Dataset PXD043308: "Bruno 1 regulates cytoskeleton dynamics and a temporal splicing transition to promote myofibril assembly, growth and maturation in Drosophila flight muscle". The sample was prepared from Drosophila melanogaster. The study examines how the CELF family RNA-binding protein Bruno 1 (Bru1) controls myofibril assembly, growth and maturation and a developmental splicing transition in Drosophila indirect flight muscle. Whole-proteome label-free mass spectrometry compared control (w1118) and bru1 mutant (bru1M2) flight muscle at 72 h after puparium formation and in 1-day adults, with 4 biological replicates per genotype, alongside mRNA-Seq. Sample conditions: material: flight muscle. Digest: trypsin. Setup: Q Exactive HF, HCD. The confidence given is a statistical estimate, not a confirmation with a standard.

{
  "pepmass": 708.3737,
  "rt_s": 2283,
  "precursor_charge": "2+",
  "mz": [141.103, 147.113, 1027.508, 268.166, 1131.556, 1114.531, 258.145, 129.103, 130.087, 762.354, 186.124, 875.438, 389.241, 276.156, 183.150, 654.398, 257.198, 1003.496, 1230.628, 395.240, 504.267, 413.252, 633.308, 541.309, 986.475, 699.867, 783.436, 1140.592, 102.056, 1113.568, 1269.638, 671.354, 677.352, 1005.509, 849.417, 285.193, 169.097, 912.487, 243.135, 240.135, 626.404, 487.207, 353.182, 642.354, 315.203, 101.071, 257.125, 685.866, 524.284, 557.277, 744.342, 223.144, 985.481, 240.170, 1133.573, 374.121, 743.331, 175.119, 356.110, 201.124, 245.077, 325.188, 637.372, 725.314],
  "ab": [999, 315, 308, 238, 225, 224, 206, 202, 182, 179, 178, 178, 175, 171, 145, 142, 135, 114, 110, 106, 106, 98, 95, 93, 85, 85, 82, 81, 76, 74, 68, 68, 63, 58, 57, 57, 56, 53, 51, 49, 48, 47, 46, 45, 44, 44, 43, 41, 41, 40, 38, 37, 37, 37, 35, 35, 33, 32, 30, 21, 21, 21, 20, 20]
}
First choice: K(cam)VQQIEEDLEK, 60%; or (cam)-KVQQIEEDLEK, 30%
Protein: Tropomyosin-2 (Tm2, P09491)
Protein's organism: Drosophila melanogaster
Observed mass: 1414.733 Da
Peak identities for the first candidate:
y1: 147.113
y2: 276.156
y3: 389.241
y4: 504.267
y5: 633.308
y6: 762.354
y7: 875.438
y8: 1003.496
y9: 1131.556
y10: 1230.628
b2: 285.193
b3: 413.252
b4: 541.309
b5: 654.398
b6: 783.436
b7: 912.487
b8: 1027.508
b9: 1140.592
b10: 1269.638
y1-H2O: 129.103
y1-NH3: 130.087
y2-H2O: 258.145
y6-H2O: 744.342
y8-H2O: 985.481
y8-NH3: 986.475
y9-NH3: 1114.531
y9-H2O²⁺: 557.277
b2-NH3: 268.166
b3-H2O: 395.240
b4-NH3: 524.284
b5-NH3: 637.372
a2: 257.198
a5: 626.404
precursor-NH3²⁺: 699.867
internal-IE: 243.135
internal-ED: 245.077
internal-QQ: 257.125
internal-EED-H2O: 356.110
internal-EED: 374.121
internal-IEED: 487.207
Q immonium: 101.071
E immonium: 102.056